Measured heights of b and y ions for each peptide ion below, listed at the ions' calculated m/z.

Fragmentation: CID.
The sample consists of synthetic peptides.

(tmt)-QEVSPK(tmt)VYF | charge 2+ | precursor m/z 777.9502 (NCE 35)
Mz=358.229 | I=20 | assignment=b1
Mz=485.284 | I=1 | assignment=y6^2+
Mz=487.271 | I=46 | assignment=b2
Mz=564.345 | I=32 | assignment=b6^2+
Mz=586.340 | I=28 | assignment=b3
Mz=599.339 | I=1 | assignment=y8^2+
Mz=613.879 | I=62 | assignment=b7^2+
Mz=673.372 | I=31 | assignment=b4
Mz=695.411 | I=100 | assignment=b8^2+
Mz=770.425 | I=10 | assignment=b5
Mz=785.476 | I=2 | assignment=y4
Mz=882.529 | I=36 | assignment=y5
Mz=969.561 | I=38 | assignment=y6
Mz=1068.629 | I=27 | assignment=y7
Mz=1127.682 | I=1 | assignment=b6
Mz=1197.672 | I=17 | assignment=y8

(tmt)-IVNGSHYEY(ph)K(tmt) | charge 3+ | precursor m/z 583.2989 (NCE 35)
Mz=310.156 | I=1 | assignment=y2^2+
Mz=343.254 | I=5 | assignment=b1
Mz=374.678 | I=4 | assignment=y3^2+
Mz=376.276 | I=30 | assignment=y1
Mz=419.243 | I=55 | assignment=b6^2+
Mz=442.323 | I=6 | assignment=b2
Mz=456.209 | I=39 | assignment=y4^2+
Mz=500.774 | I=24 | assignment=b7^2+
Mz=524.739 | I=26 | assignment=y5^2+
Mz=556.366 | I=100 | assignment=b3
Mz=565.296 | I=70 | assignment=b8^2+
Mz=568.255 | I=45 | assignment=y6^2+
Mz=596.766 | I=4 | assignment=y7^2+
Mz=613.387 | I=12 | assignment=b4
Mz=619.305 | I=37 | assignment=y2
Mz=653.787 | I=3 | assignment=y8^2+
Mz=686.810 | I=17 | assignment=b9^2+
Mz=700.419 | I=39 | assignment=b5
Mz=703.321 | I=9 | assignment=y9^2+
Mz=748.348 | I=10 | assignment=y3
Mz=837.478 | I=20 | assignment=b6
Mz=911.411 | I=42 | assignment=y4
Mz=1048.470 | I=1 | assignment=y5

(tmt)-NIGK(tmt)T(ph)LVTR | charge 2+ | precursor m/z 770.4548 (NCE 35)
Mz=276.167 | I=18 | assignment=y2
Mz=335.170 | I=3 | assignment=y5^2+
Mz=344.213 | I=19 | assignment=b1
Mz=375.235 | I=18 | assignment=y3
Mz=436.292 | I=4 | assignment=b4^2+
Mz=457.297 | I=26 | assignment=b2
Mz=488.319 | I=100 | assignment=y4
Mz=514.319 | I=4 | assignment=b3
Mz=526.799 | I=4 | assignment=b5^2+
Mz=542.310 | I=9 | assignment=y7^2+
Mz=583.341 | I=17 | assignment=b6^2+
Mz=598.852 | I=7 | assignment=y8^2+
Mz=632.875 | I=10 | assignment=b7^2+
Mz=669.333 | I=17 | assignment=y5
Mz=683.399 | I=11 | assignment=b8^2+
Mz=871.577 | I=12 | assignment=b4
Mz=1026.591 | I=4 | assignment=y6
Mz=1052.591 | I=3 | assignment=b5
Mz=1083.612 | I=19 | assignment=y7
Mz=1165.675 | I=11 | assignment=b6
Mz=1196.697 | I=6 | assignment=y8
Mz=1264.743 | I=21 | assignment=b7
Mz=1365.791 | I=9 | assignment=b8

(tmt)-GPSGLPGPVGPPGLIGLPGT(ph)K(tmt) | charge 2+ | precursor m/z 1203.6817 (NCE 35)
Mz=376.276 | I=38 | assignment=y1
Mz=384.244 | I=2 | assignment=b2
Mz=471.276 | I=6 | assignment=b3
Mz=528.298 | I=17 | assignment=b4
Mz=557.290 | I=4 | assignment=y2
Mz=614.311 | I=17 | assignment=y3
Mz=631.360 | I=13 | assignment=y10^2+
Mz=641.382 | I=68 | assignment=b5
Mz=679.886 | I=3 | assignment=y11^2+
Mz=708.397 | I=4 | assignment=y12^2+
Mz=711.364 | I=27 | assignment=y4
Mz=738.435 | I=5 | assignment=b6
Mz=757.931 | I=6 | assignment=y13^2+
Mz=795.456 | I=15 | assignment=b7
Mz=806.457 | I=9 | assignment=y14^2+
Mz=824.448 | I=13 | assignment=y5
Mz=834.968 | I=24 | assignment=y15^2+
Mz=881.469 | I=23 | assignment=y6
Mz=883.494 | I=9 | assignment=y16^2+
Mz=892.509 | I=8 | assignment=b8
Mz=940.036 | I=10 | assignment=y17^2+
Mz=968.547 | I=10 | assignment=y18^2+
Mz=991.577 | I=57 | assignment=b9
Mz=994.554 | I=8 | assignment=y7
Mz=1012.063 | I=9 | assignment=y19^2+
Mz=1048.599 | I=36 | assignment=b10
Mz=1060.590 | I=100 | assignment=y20^2+
Mz=1107.638 | I=8 | assignment=y8
Mz=1145.652 | I=81 | assignment=b11
Mz=1164.659 | I=15 | assignment=y9
Mz=1242.704 | I=8 | assignment=b12
Mz=1261.712 | I=12 | assignment=y10
Mz=1299.726 | I=9 | assignment=b13
Mz=1358.765 | I=8 | assignment=y11
Mz=1412.810 | I=15 | assignment=b14
Mz=1415.786 | I=17 | assignment=y12
Mz=1514.854 | I=3 | assignment=y13
Mz=1525.894 | I=33 | assignment=b15
Mz=1582.915 | I=12 | assignment=b16
Mz=1611.907 | I=5 | assignment=y14
Mz=1668.929 | I=27 | assignment=y15
Mz=1696.000 | I=66 | assignment=b17
Mz=1765.981 | I=20 | assignment=y16
Mz=1793.052 | I=2 | assignment=b18
Mz=1850.074 | I=3 | assignment=b19
Mz=1879.066 | I=2 | assignment=y17
Mz=1936.087 | I=2 | assignment=y18

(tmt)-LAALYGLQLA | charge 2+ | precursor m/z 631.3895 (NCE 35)
Mz=203.139 | I=20 | assignment=y2
Mz=331.198 | I=10 | assignment=y3
Mz=343.254 | I=10 | assignment=b1
Mz=414.291 | I=20 | assignment=b2
Mz=485.328 | I=20 | assignment=b3
Mz=501.303 | I=30 | assignment=y5
Mz=598.413 | I=100 | assignment=b4
Mz=664.366 | I=30 | assignment=y6
Mz=761.476 | I=70 | assignment=b5
Mz=777.451 | I=20 | assignment=y7
Mz=818.497 | I=40 | assignment=b6
Mz=848.488 | I=20 | assignment=y8
Mz=931.581 | I=40 | assignment=b7
Mz=1059.640 | I=50 | assignment=b8

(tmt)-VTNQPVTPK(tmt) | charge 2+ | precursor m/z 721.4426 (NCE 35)
Mz=329.239 | I=18 | assignment=b1
Mz=376.276 | I=18 | assignment=y1
Mz=385.752 | I=4 | assignment=y5^2+
Mz=430.286 | I=9 | assignment=b2
Mz=473.328 | I=100 | assignment=y2
Mz=544.329 | I=20 | assignment=b3
Mz=557.327 | I=1 | assignment=y8^2+
Mz=574.376 | I=29 | assignment=y3
Mz=672.388 | I=91 | assignment=b4
Mz=673.445 | I=34 | assignment=y4
Mz=769.441 | I=8 | assignment=b5
Mz=770.497 | I=91 | assignment=y5
Mz=868.509 | I=28 | assignment=b6
Mz=898.556 | I=6 | assignment=y6
Mz=969.557 | I=55 | assignment=b7
Mz=1012.599 | I=9 | assignment=y7
Mz=1066.609 | I=1 | assignment=b8
Mz=1113.646 | I=28 | assignment=y8

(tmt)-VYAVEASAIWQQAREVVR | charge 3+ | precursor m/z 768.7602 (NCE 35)
Mz=251.653 | I=1 | assignment=y4^2+
Mz=274.187 | I=1 | assignment=y2
Mz=329.239 | I=14 | assignment=b1
Mz=373.256 | I=8 | assignment=y3
Mz=492.302 | I=12 | assignment=b2
Mz=493.281 | I=5 | assignment=y8^2+
Mz=502.298 | I=8 | assignment=y4
Mz=563.339 | I=19 | assignment=b3
Mz=586.320 | I=3 | assignment=y9^2+
Mz=642.862 | I=3 | assignment=y10^2+
Mz=658.399 | I=1 | assignment=y5
Mz=662.407 | I=25 | assignment=b4
Mz=678.381 | I=2 | assignment=y11^2+
Mz=721.897 | I=4 | assignment=y12^2+
Mz=729.437 | I=3 | assignment=y6
Mz=757.415 | I=20 | assignment=y13^2+
Mz=791.450 | I=22 | assignment=b5
Mz=821.937 | I=14 | assignment=y14^2+
Mz=857.495 | I=1 | assignment=y7
Mz=862.487 | I=9 | assignment=b6
Mz=871.471 | I=18 | assignment=y15^2+
Mz=901.991 | I=6 | assignment=b14^2+
Mz=906.989 | I=28 | assignment=y16^2+
Mz=949.519 | I=7 | assignment=b7
Mz=966.512 | I=40 | assignment=b15^2+
Mz=985.554 | I=1 | assignment=y8
Mz=988.521 | I=100 | assignment=y17^2+
Mz=1016.047 | I=40 | assignment=b16^2+
Mz=1020.556 | I=9 | assignment=b8
Mz=1065.581 | I=48 | assignment=b17^2+
Mz=1133.640 | I=13 | assignment=b9
Mz=1171.633 | I=1 | assignment=y9
Mz=1319.720 | I=1 | assignment=b10
Mz=1802.975 | I=2 | assignment=b14

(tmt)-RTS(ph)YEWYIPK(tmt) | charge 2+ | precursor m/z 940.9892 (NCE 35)
Mz=376.276 | I=15 | assignment=y1
Mz=386.271 | I=6 | assignment=b1
Mz=468.281 | I=1 | assignment=y5^2+
Mz=473.328 | I=100 | assignment=y2
Mz=487.319 | I=1 | assignment=b2
Mz=586.413 | I=14 | assignment=y3
Mz=648.287 | I=1 | assignment=b7^2+
Mz=704.829 | I=2 | assignment=b8^2+
Mz=748.357 | I=2 | assignment=y9^2+
Mz=749.476 | I=16 | assignment=y4
Mz=753.355 | I=13 | assignment=b9^2+
Mz=817.381 | I=4 | assignment=b4
Mz=946.423 | I=1 | assignment=b5
Mz=1064.598 | I=10 | assignment=y6
Mz=1132.503 | I=9 | assignment=b6
Mz=1227.661 | I=14 | assignment=y7
Mz=1295.566 | I=14 | assignment=b7
Mz=1394.660 | I=2 | assignment=y8
Mz=1408.650 | I=53 | assignment=b8
Mz=1495.707 | I=2 | assignment=y9
Mz=1505.703 | I=2 | assignment=b9

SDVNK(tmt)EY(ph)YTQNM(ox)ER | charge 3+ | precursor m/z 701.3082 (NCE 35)
Mz=203.066 | I=1 | assignment=b2
Mz=302.135 | I=4 | assignment=b3
Mz=304.162 | I=6 | assignment=y2
Mz=347.153 | I=3 | assignment=y5^2+
Mz=387.221 | I=12 | assignment=b5^2+
Mz=397.677 | I=6 | assignment=y6^2+
Mz=416.178 | I=5 | assignment=b4
Mz=451.197 | I=29 | assignment=y3
Mz=479.208 | I=11 | assignment=y7^2+
Mz=565.240 | I=54 | assignment=y4
Mz=573.258 | I=45 | assignment=b7^2+
Mz=600.723 | I=7 | assignment=y8^2+
Mz=654.789 | I=57 | assignment=b8^2+
Mz=665.245 | I=37 | assignment=y9^2+
Mz=693.298 | I=63 | assignment=y5
Mz=769.342 | I=19 | assignment=b10^2+
Mz=773.435 | I=31 | assignment=b5
Mz=794.346 | I=73 | assignment=y6
Mz=826.364 | I=14 | assignment=b11^2+
Mz=843.873 | I=45 | assignment=y10^2+
Mz=899.881 | I=11 | assignment=b12^2+
Mz=900.895 | I=82 | assignment=y11^2+
Mz=902.478 | I=34 | assignment=b6
Mz=950.429 | I=9 | assignment=y12^2+
Mz=957.409 | I=100 | assignment=y7
Mz=964.403 | I=21 | assignment=b13^2+
Mz=1145.508 | I=10 | assignment=b7
Mz=1200.439 | I=26 | assignment=y8
Mz=1308.571 | I=4 | assignment=b8
Mz=1329.482 | I=8 | assignment=y9
Mz=1409.619 | I=1 | assignment=b9

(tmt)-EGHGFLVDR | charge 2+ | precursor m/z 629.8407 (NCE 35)
Mz=290.146 | I=6 | assignment=y2
Mz=305.661 | I=14 | assignment=b4^2+
Mz=353.698 | I=2 | assignment=y6^2+
Mz=359.213 | I=27 | assignment=b1
Mz=379.195 | I=31 | assignment=b5^2+
Mz=389.214 | I=5 | assignment=y3
Mz=416.234 | I=11 | assignment=b2
Mz=422.227 | I=12 | assignment=y7^2+
Mz=435.737 | I=36 | assignment=b6^2+
Mz=450.738 | I=5 | assignment=y8^2+
Mz=485.271 | I=11 | assignment=b7^2+
Mz=502.298 | I=9 | assignment=y4
Mz=542.785 | I=13 | assignment=b8^2+
Mz=553.293 | I=27 | assignment=b3
Mz=610.315 | I=19 | assignment=b4
Mz=649.367 | I=10 | assignment=y5
Mz=706.388 | I=32 | assignment=y6
Mz=757.383 | I=21 | assignment=b5
Mz=843.447 | I=14 | assignment=y7
Mz=870.467 | I=23 | assignment=b6
Mz=900.469 | I=50 | assignment=y8
Mz=969.536 | I=14 | assignment=b7
Mz=1084.562 | I=100 | assignment=b8

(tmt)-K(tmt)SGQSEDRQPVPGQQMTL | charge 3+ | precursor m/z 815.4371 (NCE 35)
Mz=473.790 | I=1 | assignment=b5^2+
Mz=538.311 | I=2 | assignment=b6^2+
Mz=587.428 | I=1 | assignment=b1
Mz=595.825 | I=16 | assignment=b7^2+
Mz=673.875 | I=4 | assignment=b8^2+
Mz=674.460 | I=3 | assignment=b2
Mz=685.348 | I=7 | assignment=y12^2+
Mz=737.904 | I=36 | assignment=b9^2+
Mz=774.381 | I=35 | assignment=y7
Mz=786.431 | I=6 | assignment=b10^2+
Mz=793.386 | I=2 | assignment=y14^2+
Mz=835.965 | I=100 | assignment=b11^2+
Mz=884.491 | I=2 | assignment=b12^2+
Mz=913.002 | I=2 | assignment=b13^2+
Mz=970.503 | I=2 | assignment=y9
Mz=977.031 | I=18 | assignment=b14^2+
Mz=1041.061 | I=18 | assignment=b15^2+
Mz=1075.615 | I=1 | assignment=b6
Mz=1106.581 | I=11 | assignment=b16^2+
Mz=1190.642 | I=4 | assignment=b7
Mz=1254.662 | I=4 | assignment=y11

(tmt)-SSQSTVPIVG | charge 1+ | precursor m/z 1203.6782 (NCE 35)
Mz=532.293 | I=4 | assignment=b3
Mz=619.325 | I=5 | assignment=b4
Mz=720.373 | I=30 | assignment=b5
Mz=819.441 | I=100 | assignment=b6
Mz=916.494 | I=2 | assignment=b7
Mz=1029.578 | I=19 | assignment=b8
Mz=1128.646 | I=35 | assignment=b9